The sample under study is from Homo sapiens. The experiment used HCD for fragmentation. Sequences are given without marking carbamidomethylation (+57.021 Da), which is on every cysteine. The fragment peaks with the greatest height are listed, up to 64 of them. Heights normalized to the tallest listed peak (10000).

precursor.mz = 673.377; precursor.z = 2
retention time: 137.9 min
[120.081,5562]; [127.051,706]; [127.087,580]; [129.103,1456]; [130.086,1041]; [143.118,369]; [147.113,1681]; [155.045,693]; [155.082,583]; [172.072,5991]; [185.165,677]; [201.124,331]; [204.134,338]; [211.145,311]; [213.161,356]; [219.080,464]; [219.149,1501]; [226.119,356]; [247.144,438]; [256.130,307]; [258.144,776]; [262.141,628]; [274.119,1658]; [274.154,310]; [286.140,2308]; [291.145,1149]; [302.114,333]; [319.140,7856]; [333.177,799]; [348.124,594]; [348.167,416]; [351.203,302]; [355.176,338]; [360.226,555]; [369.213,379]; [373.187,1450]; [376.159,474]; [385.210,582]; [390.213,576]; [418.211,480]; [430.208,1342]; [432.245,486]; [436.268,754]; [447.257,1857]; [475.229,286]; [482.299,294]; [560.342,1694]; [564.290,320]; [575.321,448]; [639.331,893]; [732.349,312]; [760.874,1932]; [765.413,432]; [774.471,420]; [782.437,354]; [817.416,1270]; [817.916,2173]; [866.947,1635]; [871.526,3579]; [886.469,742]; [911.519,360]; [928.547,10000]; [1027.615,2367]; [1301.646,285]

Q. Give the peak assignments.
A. 120.081 immonium F | 127.087 internal GP-CO | 129.103 y1-H2O | 130.086 y1-NH3 | 147.113 y1 | 155.045 b2-NH3 | 155.082 internal GP | 172.072 b2 | 201.124 internal IS | 219.149 internal FV-CO | 247.144 internal FV | 256.130 internal GPT | 291.145 a3 | 302.114 b3-NH3 | 319.140 b3 | 360.226 y3 | 369.213 internal GPTI | 390.213 a4 | 418.211 b4 | 436.268 y8^2+ | 447.257 y4 | 475.229 b5 | 560.342 y5 | 774.471 y7 | 871.526 y8 | 911.519 y9-NH3 | 928.547 y9 | 1027.615 y10

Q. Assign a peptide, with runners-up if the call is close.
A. GNFVGPTIISNVK, probability 99%

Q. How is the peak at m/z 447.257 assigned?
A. Ion y4 is the peak at m/z 447.257: the last 4 residues (SNVK), charge 1+.

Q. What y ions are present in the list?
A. y1, y3, y4, y5, y7, y8, y9 and y10.

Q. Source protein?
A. Methylmalonate-semialdehyde/malonate-semialdehyde dehydrogenase [acylating], mitochondrial (ALDH6A1, Q02252), residues 396 to 408.